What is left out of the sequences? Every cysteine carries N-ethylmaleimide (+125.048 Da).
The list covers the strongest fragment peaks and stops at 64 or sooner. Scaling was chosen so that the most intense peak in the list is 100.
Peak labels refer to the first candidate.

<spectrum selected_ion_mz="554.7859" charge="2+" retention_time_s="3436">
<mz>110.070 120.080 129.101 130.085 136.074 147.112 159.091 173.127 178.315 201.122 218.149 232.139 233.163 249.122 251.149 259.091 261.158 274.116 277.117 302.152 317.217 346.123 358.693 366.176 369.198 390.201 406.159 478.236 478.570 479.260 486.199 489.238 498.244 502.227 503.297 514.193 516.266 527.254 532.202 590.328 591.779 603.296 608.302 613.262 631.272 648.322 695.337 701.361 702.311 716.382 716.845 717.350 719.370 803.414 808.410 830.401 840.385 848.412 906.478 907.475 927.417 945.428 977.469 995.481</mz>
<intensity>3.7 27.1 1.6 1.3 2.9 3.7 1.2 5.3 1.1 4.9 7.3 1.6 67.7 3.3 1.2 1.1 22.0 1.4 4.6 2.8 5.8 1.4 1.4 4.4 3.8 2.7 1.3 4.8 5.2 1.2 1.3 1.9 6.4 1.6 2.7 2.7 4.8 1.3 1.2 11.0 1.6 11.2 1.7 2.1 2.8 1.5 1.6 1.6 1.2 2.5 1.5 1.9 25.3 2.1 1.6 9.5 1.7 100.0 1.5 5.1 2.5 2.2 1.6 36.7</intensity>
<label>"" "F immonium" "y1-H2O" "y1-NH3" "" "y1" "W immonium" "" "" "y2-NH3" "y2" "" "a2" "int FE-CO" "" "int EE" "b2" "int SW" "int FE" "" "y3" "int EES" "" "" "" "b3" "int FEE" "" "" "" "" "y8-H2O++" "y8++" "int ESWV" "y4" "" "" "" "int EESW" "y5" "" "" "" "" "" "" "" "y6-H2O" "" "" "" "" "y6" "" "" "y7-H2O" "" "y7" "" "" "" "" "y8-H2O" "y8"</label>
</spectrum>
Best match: LFEESWVAK [firm]
Modified residues: none; Precursor error: -2.5 ppm; Intensity explained: 79%; Stretches of unproven order: none
Another precursor seems to contribute: DIHIESYSLSFHGR [z=3] - y2 232.14, b3 366.18, y3 369.20, b4 479.26, y4 516.27, y5 603.30, b5 608.30, b6 695.34, y6 716.38, y7 803.41, b8 945.43

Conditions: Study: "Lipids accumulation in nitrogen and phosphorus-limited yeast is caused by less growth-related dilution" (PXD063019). The study's record names Yarrowia lipolytica and Rhodotorula toruloides. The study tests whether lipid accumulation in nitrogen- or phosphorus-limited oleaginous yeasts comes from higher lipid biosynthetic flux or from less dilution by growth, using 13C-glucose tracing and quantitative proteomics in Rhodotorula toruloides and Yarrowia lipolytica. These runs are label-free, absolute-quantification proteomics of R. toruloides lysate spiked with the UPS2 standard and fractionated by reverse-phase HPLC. Conditions of this sample: strain: IFO0880; material: cells; method: label-free data-dependent acquisition, Orbitrap Fusion Lumos. Digestion of the proteins employed trypsin. The fragmentation method was HCD.